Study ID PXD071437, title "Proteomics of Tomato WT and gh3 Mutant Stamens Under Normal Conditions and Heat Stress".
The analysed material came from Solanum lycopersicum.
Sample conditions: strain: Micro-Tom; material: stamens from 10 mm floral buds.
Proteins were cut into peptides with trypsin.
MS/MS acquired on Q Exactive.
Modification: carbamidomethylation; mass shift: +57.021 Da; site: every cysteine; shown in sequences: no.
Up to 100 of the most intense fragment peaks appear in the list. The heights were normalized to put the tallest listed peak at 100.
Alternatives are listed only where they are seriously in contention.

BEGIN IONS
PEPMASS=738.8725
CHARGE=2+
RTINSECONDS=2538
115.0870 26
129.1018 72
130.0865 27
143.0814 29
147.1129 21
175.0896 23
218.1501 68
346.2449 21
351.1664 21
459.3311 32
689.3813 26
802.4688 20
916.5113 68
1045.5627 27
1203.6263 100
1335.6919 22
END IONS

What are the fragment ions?
147.1129 y1+ | 218.1501 y2+ | 346.2449 y3+ | 459.3311 y4+ | 689.3813 y6+ | 802.4688 y7+ | 916.5113 y8+ | 1045.5627 y9+ | 1203.6263 y11+ | 143.0814 b2+ | 129.1018 y1-H2O+ | 130.0865 y1-NH3+ | 115.0870 a2+

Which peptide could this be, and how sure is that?
AAMGTENIDDIKAK
P(correct): 99%

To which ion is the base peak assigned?
Ion: y11+. m/z: 1203.6263. Corresponds to the last 11 residues (GTENIDDIKAK), charge 1+.

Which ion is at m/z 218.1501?
mz=218.1501; ion=y2+; description=the last 2 residues (AK), charge 1+